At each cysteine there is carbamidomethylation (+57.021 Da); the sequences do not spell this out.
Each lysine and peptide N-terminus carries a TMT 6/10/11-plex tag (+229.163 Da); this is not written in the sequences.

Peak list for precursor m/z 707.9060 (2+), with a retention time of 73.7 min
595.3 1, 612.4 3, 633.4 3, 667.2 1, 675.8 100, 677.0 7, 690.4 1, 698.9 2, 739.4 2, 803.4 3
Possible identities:
- GM[Oxidation]QQIPVQIR	60%
Measured neutral mass: 1413.797 Da
Assignments: 612.4: y5; 803.4: b5

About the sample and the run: Species: Paratrimastix pyriformis. Proteins were cut into peptides with trypsin. The fragmentation method was CID, and the measurements were made on Orbitrap Fusion. Fragment masses are of low resolution, good to about 0.5 m/z.